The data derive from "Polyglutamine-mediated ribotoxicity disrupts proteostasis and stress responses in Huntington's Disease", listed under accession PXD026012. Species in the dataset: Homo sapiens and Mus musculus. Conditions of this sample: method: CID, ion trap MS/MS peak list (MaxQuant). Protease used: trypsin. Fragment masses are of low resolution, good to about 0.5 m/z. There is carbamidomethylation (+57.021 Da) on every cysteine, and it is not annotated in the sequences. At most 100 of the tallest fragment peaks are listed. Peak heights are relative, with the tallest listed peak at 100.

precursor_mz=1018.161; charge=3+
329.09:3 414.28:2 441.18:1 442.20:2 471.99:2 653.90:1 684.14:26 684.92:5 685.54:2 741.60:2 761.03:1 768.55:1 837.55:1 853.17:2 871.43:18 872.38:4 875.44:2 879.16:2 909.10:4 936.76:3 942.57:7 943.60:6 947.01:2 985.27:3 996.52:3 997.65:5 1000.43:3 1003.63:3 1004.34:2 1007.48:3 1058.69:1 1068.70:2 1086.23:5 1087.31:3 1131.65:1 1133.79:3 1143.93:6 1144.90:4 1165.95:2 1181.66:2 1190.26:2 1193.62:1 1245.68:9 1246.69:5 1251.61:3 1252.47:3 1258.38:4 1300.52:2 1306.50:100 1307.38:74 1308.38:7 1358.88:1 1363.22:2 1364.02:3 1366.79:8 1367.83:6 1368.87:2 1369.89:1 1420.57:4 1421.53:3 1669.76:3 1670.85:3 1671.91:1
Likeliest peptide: (+43.01)-GLDIPEVDWIVQYDPPDDPKEYIHR
Confidence: long shot
Other possibilities: none
Measured neutral mass: 3051.461 Da
Peak assignments:
329.09  b3
442.20  b4
471.99  y7(2+)
684.14  y11(2+)
871.43  y21(3+)
936.76  y15(2+)
942.57  y7
1086.23  y17(2+)
1251.61  y10-H2O
1252.47  y10-H2O isotope
1306.50  y21(2+)
1366.79  y11
1367.83  y11 isotope
1669.76  b14-NH3
1670.85  b14-NH3 isotope